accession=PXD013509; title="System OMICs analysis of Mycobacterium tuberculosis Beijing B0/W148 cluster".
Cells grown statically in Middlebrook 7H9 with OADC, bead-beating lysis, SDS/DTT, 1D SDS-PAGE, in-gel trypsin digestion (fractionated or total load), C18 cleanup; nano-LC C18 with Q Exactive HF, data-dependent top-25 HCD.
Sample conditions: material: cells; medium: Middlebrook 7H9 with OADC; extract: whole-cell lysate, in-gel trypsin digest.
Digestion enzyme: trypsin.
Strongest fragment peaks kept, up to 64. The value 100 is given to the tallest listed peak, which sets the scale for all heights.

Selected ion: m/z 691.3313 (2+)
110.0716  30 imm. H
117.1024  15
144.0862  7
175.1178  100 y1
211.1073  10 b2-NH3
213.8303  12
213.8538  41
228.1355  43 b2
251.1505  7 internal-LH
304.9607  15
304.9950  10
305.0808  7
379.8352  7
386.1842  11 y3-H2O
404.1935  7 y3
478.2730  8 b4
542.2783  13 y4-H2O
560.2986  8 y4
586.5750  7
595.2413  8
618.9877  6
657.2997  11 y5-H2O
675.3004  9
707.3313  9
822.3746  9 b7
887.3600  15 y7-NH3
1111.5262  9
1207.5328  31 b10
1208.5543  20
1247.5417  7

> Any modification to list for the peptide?
None to report.

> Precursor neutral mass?
1380.648 Da, the result of (m/z minus 1.00728) times 2.

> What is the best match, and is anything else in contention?
VQLHNDDRNDR, probability 99%

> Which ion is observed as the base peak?
m/z 175.1178 = y1; the last residue (R), charge 1+.

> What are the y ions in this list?
y1, y3 and y4.

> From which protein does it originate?
ATP-dependent 6-phosphofructokinase (pfkA, P9WID7), residues 50 to 60.

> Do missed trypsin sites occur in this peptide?
Missed cleavage count: 1; located after R8.